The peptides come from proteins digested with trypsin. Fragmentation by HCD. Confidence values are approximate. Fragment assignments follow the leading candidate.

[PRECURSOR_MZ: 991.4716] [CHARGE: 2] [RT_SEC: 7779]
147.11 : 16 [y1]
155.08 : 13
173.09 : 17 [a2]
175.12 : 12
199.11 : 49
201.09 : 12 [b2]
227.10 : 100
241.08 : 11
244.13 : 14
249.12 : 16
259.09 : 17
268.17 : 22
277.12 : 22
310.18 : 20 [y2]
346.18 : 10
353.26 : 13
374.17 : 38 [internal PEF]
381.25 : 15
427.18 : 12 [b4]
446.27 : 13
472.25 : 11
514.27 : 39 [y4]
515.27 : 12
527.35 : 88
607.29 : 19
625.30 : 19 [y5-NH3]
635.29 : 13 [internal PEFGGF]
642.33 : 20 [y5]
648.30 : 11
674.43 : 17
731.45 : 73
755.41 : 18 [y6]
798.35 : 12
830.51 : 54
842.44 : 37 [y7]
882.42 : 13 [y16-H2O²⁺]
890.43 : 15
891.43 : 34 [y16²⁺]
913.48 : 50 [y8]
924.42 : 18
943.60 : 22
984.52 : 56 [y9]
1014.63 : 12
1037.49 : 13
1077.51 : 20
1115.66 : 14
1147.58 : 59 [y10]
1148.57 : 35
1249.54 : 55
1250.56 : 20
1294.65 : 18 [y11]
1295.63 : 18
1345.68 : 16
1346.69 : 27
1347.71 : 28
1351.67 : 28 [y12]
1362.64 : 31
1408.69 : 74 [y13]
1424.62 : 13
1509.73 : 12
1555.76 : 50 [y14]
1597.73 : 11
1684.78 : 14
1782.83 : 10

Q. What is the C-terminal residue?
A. Lysine, i.e. K.

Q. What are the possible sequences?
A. AEPEFGGFYAASLQGFYK [99%]

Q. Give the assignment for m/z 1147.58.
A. At m/z 1147.58: y10, corresponding to the last 10 residues (YAASLQGFYK), charge 1+.

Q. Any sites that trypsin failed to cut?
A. No, none.